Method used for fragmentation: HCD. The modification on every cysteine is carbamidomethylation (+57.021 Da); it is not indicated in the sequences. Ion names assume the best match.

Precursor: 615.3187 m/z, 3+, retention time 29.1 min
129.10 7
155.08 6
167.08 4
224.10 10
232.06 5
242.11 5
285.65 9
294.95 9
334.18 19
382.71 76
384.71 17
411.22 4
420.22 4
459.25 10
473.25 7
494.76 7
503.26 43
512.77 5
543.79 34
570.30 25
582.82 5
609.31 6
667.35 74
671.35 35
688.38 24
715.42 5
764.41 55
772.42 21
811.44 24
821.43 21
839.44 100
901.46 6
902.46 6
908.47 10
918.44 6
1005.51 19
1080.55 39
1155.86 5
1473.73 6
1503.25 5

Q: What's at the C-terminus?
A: Arginine [R].

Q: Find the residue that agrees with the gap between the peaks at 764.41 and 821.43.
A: The match is glycine (G): gap 57.02, residue mass 57.02.

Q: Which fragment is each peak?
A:
  155.08 GP internal
  224.10 PSG-H2O internal
  242.11 PSG internal
  285.65 y6++
  334.18 y7++
  382.71 y8++
  384.71 b8++
  411.22 y9++
  420.22 b9++
  473.25 y5+
  503.26 y11++
  570.30 y6+
  609.31 precursor-H2O+++
  667.35 y7+
  671.35 b7+
  764.41 y8+
  811.44 a9+
  821.43 y9+
  839.44 b9+
  908.47 y10+
  1005.51 y11+
  1080.55 b12+

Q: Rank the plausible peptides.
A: TIRGDGAPAPSGPPPPGSGR [near certain, 99%]

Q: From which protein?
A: Receptor expression-enhancing protein 1 (REEP1, Q9H902), residues 158 to 177.